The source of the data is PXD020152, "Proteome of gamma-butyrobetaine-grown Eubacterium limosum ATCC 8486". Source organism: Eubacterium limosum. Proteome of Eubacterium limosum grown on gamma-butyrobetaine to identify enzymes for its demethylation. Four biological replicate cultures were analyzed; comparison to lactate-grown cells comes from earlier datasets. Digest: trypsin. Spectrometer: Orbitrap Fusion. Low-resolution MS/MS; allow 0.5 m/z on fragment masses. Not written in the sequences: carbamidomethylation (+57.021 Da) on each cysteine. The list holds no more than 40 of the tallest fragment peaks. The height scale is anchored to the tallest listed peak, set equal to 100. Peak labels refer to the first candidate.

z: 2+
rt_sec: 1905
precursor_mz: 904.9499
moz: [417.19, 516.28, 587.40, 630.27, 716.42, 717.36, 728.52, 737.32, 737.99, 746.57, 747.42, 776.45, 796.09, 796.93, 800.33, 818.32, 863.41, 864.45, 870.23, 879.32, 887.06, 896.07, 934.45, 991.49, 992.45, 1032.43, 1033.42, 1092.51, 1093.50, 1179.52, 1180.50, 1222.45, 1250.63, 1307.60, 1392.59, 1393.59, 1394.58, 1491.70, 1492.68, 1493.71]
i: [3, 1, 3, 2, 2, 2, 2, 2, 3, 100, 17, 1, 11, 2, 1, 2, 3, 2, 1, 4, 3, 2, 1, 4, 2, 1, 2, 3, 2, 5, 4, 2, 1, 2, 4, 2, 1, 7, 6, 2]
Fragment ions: y3 = 417.19 | y4 = 516.28 | y5 = 587.40 | y6 = 716.42 | y7 = 863.41 | y8 = 934.45 | y9 = 991.49 | y10 = 1092.51 | y11 = 1179.52 | y15 = 1491.70 | y15^2 = 746.57 | y16^2 = 796.09 | b7 = 630.27 | b9 = 818.32 | b12 = 1093.50 | b15 = 1392.59 | y15-H2O^2 = 737.32 | b9-H2O = 800.33 | y7 isotope = 864.45 | y9 isotope = 992.45 | y11 isotope = 1180.50 | b15 isotope = 1393.59 | y15 isotope = 1492.68
Top candidate: SMVPSGASTGAFEAVELR
Confidence: almost certain
Chemical formula: C77H125N21O27S | Calculated mass: 1807.8774 Da | Precursor mass error: +4.3 ppm | Matched intensity: 78%